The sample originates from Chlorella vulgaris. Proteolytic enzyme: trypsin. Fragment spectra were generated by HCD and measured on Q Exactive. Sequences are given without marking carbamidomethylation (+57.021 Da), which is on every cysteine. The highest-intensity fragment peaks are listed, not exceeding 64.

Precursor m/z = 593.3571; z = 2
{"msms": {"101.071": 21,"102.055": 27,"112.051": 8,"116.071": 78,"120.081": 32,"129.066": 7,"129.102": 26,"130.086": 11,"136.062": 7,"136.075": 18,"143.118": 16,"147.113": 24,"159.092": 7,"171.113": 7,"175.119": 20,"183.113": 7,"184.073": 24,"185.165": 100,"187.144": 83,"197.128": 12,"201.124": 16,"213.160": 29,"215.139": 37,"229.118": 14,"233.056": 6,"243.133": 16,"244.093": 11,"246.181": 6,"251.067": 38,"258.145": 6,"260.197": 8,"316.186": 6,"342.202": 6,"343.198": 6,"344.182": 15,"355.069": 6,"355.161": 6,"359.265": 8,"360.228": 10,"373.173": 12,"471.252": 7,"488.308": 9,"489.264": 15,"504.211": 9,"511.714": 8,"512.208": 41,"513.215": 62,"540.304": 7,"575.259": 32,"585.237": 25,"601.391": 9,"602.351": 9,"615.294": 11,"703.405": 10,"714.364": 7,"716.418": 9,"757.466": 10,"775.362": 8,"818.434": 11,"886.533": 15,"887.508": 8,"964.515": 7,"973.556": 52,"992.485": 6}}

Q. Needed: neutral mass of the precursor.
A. The calculation (m/z − 1.00728) × 2 returns 1184.700 Da.

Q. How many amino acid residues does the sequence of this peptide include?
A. Residues: 11.

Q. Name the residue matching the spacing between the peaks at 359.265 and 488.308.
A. The gap equals 129.043 and corresponds to glutamate (E), which has a residue mass of 129.043.

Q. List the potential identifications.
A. LVSGLDIEVLK
Est. probability: 99%

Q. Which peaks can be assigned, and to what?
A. imm. E (102.055) | y1-H2O (129.102) | y1-NH3 (130.086) | y1 (147.113) | a2 (185.165) | b2 (213.160) | int SGL (258.145) | y2 (260.197) | int LDI (342.202) | y3 (359.265) | int SGLD (373.173) | y4 (488.308) | y5 (601.391) | y6 (716.418) | y9 (973.556)
Further peaks fit a co-eluting peptide: TITLEVESSDTIENVK, 3+, precursor 593.31. Ions: b2 (215.139) | y2 (246.181) | b3 (316.186) | y4 (489.264) | y5 (602.351) | y9 (992.485)